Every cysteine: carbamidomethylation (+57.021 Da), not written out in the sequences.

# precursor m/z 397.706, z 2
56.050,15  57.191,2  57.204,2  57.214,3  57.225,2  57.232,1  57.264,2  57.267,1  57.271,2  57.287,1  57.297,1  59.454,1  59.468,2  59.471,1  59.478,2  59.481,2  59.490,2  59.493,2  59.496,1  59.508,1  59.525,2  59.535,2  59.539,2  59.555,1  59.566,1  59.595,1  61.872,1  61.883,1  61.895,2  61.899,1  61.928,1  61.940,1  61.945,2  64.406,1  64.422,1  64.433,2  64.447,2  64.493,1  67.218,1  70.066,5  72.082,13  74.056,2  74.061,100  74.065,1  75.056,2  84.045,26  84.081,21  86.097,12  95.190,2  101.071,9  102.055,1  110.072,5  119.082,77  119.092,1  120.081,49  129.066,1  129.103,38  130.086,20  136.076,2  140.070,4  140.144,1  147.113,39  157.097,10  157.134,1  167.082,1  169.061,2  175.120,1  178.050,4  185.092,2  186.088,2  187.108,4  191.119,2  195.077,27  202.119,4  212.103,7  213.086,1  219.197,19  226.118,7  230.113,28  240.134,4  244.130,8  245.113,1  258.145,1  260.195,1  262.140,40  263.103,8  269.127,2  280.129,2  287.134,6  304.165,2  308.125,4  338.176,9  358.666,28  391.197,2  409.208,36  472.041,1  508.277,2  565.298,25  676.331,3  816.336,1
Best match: TQGVFDK (confident, 99%)
Share of listed intensity explained: 62%; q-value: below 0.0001; Observed mass: 793.397 Da; Residues whose order the peaks leave open: T1-Q2
Peak annotations: 147.113 y1, 262.140 y2, 409.208 y3, 508.277 y4, 565.298 y5, 230.113 b2, 287.134 b3, 129.103 y1-H2O, 130.086 y1-NH3, 244.130 y2-H2O, 245.113 y2-NH3, 391.197 y3-H2O, 676.331 y6-NH3, 338.176 y6-H2O^2, 212.103 b2-H2O, 213.086 b2-NH3, 269.127 b3-H2O, 74.061 a1, 202.119 a2, 157.097 int GV, 186.088 int QG, 263.103 int FD, 304.165 int GVF, 72.082 Imm-V, 84.045 Imm-Q-NH3, 84.081 Imm-K-NH3, 101.071 Imm-Q, 120.081 Imm-F

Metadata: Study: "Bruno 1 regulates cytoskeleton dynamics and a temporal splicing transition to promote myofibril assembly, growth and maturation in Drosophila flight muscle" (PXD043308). Sample origin: Drosophila melanogaster. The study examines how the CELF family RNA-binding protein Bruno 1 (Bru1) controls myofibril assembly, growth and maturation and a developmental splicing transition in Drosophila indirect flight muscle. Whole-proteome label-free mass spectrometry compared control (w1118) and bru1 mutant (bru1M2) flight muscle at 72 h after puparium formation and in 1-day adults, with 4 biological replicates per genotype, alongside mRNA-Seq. Experimental condition: material: flight muscle. Protein cleavage by trypsin. Tandem mass spectra were obtained on Q Exactive HF by means of HCD fragmentation.